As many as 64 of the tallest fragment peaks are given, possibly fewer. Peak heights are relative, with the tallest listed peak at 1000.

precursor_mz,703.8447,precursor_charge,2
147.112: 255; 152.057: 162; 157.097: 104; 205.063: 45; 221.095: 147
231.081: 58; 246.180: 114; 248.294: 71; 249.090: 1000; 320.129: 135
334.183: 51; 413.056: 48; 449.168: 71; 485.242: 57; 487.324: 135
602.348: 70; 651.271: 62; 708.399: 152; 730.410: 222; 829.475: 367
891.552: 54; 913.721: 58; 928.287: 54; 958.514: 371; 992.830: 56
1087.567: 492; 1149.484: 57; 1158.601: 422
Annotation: 147.112 -> y1 +K, 246.180 -> y2 +V, 487.324 -> y4 +QI, 602.348 -> y5 +D, 730.410 -> y6 +Q, 829.475 -> y7 +V, 958.514 -> y8 +E, 1087.567 -> y9 +E, 1158.601 -> y10 +A, 249.090 -> b2 +M(+15.99)T, 320.129 -> b3 +A, 449.168 -> b4 +E, 231.081 -> b2-H2O, 221.095 -> a2
Candidate: M(+15.99)TAEEVQDQIVK [0.99]
Calculated mass: 1405.6759 Da | Error: -0.7 ppm | Share of listed intensity explained: 79% | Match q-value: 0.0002 | Taxon: Caenorhabditis elegans | Neutral mass: 1405.675 Da | Stretches of unproven order: M1-T2, Q9-I10

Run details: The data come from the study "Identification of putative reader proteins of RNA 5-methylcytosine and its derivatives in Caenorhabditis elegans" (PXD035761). The sample analysed here came from Caenorhabditis elegans. Recorded for this sample: material: whole worm lysate, RNA bait pulldown; time: gravid adult; medium: NGM plates with E. coli HB101. Digestion protease: trypsin. Tandem mass spectra were obtained on Q Exactive. Fragments with a clear isotope pattern were recalculated as singly charged ions.